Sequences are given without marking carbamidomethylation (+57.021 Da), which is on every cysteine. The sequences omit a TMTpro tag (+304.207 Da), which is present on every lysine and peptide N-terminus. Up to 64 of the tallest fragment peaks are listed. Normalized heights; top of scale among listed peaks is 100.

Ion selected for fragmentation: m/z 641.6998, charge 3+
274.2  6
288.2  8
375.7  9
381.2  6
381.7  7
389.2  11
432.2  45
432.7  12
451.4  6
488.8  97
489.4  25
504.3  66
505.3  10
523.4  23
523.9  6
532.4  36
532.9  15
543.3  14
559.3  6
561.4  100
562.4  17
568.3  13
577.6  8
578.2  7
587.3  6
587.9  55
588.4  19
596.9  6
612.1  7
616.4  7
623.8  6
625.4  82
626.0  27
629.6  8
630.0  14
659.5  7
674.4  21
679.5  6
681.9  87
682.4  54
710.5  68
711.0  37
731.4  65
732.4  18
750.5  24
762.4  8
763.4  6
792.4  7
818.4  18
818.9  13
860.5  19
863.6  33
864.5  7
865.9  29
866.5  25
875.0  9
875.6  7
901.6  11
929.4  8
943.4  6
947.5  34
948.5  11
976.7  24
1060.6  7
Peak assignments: 288.2 = y2 +IR; 389.2 = y3 +T; 504.3 = y4 +D; 561.4 = y5 +G; 674.4 = y6 +I; 731.4 = y7 +G; 860.5 = y8 +E; 947.5 = y9 +S; 1060.6 = y10 +L; 587.3 = y11^2+ +L; 679.5 = b4; 750.5 = b5 +A; 863.6 = b6 +L; 976.7 = b7 +L; 532.4 = b8^2+ +S; 596.9 = b9^2+ +E; 625.4 = b10^2+ +G; 681.9 = b11^2+ +I; 710.5 = b12^2+ +G; 818.4 = b14^2+ +DT; 875.0 = b15^2+ +I; 543.3 = y5-18; 523.4 = b8-18^2+; 616.4 = b10-18^2+; 505.3 = y4 M+1; 562.4 = y5 M+1; 864.5 = b6 M+1; 948.5 = y9 M+1
Top candidate: VAFGALLSEGIGDTIR (99%)
PTMs: only the fixed ones
Precursor mass error: -1.1 ppm
Share of listed intensity explained: 56%
Source protein: 4-hydroxy-3-methylbut-2-en-1-yl diphosphate synthase (flavodoxin) (ispG, A0A291QKR2)
Location: 236-251
Taxon: Streptomyces formicae
Neutral mass: 1922.078 Da
Termini: one end was not made by the enzyme

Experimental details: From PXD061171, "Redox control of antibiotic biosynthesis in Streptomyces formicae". The specimen is from Streptomyces formicae. The sample: material: whole-cell biomass; medium: SFM agar; time: 5 days growth. Protease: trypsin. Instrument and fragmentation method: Orbitrap Eclipse, CID. The fragment scans are low resolution (about ±0.5 m/z).